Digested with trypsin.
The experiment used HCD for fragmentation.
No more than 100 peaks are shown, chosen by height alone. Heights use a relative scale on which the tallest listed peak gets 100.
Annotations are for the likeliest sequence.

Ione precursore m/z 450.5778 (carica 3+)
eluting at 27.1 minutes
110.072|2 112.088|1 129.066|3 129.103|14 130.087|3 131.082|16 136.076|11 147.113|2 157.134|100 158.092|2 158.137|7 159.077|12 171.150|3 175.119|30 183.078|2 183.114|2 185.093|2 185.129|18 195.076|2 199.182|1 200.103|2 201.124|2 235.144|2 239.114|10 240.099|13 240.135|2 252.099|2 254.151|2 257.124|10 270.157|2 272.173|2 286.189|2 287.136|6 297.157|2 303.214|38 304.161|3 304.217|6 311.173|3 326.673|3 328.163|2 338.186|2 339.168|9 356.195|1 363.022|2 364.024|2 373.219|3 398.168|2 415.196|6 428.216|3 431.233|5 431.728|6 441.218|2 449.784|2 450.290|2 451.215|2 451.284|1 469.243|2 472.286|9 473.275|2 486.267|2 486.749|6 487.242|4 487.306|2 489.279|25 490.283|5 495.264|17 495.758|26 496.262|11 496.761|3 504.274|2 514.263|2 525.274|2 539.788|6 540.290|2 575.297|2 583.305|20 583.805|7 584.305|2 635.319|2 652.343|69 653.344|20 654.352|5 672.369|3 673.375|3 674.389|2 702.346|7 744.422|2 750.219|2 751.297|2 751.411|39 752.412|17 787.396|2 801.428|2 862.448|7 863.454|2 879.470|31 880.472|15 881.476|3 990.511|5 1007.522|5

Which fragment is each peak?
175.119: y1
303.214: y2
489.279: y4
652.343: y5
326.673: y5^2
751.411: y6
879.470: y7
1007.522: y8
504.274: y8^2
539.788: y9^2
583.305: y10^2
185.129: b2
158.092: y1-17
286.189: y2-17
635.319: y5-17
862.448: y7-17
431.233: y7-18^2
431.728: y7-17^2
990.511: y8-17
495.264: y8-18^2
495.758: y8-17^2
254.151: b3-18
157.134: a2
131.082: internal SA-28
159.077: internal SA
183.114: internal IS-18
200.103: internal AQ
201.124: internal IS
257.124: internal QQ
287.136: internal SAQ
328.163: internal AQQ
356.195: internal QQV
415.196: internal SAQQ
112.088: imm R-17
136.076: imm Y
158.137: a2 13C
304.217: y2 13C
490.283: y4 13C
496.262: y8-17^2 13C
496.761: y8-17^2 13C2
540.290: y9^2 13C
583.805: y10^2 13C
584.305: y10^2 13C2
653.344: y5 13C
654.352: y5 13C2
752.412: y6 13C
863.454: y7-17 13C
880.472: y7 13C
881.476: y7 13C2

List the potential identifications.
AISAQQVYGEKR
Match confidence: 99%

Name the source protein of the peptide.
Enhancer of polycomb homolog 1 (EPC1, Q9H2F5), residues 58 to 69.